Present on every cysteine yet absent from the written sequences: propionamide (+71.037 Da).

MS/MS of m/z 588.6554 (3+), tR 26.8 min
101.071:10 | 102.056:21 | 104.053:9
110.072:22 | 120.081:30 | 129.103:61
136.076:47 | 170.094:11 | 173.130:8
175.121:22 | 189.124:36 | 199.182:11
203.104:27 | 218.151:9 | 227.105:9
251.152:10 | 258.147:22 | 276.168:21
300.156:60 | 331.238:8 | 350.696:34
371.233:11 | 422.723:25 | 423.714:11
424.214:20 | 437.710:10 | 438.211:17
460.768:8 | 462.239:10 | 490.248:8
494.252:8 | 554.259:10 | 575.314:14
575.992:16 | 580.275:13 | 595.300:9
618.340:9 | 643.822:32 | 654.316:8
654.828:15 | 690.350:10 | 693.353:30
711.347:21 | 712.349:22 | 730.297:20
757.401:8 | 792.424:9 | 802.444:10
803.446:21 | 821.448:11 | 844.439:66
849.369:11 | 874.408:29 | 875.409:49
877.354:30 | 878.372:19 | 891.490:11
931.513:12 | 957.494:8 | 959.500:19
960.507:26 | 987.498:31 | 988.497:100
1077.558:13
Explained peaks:
m/z 101.07: immonium Q
m/z 102.06: immonium E
m/z 104.05: immonium M
m/z 110.07: immonium H
m/z 175.12: y1
m/z 251.15: b2
m/z 422.72: y7(2+)
m/z 460.77: b8(2+)
m/z 580.28: b5
m/z 618.34: y5
m/z 693.35: b6
m/z 757.40: y13(2+)
m/z 803.45: b7-H2O
m/z 821.45: b7
m/z 844.44: y7
Best candidate: HLEEALKVPEMIQAR - 98%
Modifications: none | Molecular formula: C77H130N22O23S | Monoisotopic mass: 1762.9400 Da | Precursor mass error: +2.5 ppm

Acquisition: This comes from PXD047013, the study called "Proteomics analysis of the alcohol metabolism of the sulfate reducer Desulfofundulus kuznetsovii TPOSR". Species of origin: Desulfofundulus sp. TPOSR. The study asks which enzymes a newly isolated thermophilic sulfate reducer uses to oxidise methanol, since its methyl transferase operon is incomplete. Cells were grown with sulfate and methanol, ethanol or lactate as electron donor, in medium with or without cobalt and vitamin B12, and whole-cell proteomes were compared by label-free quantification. Experimental condition: strain: TPOSR (DSM 110707); genome: GCF_011393055.1; material: cells; treatment: lactate (20 mM) as electron donor; time: mid-exponential phase. The proteins were cleaved with trypsin. The instrument in this experiment was Orbitrap Exploris 480; ions were fragmented by HCD.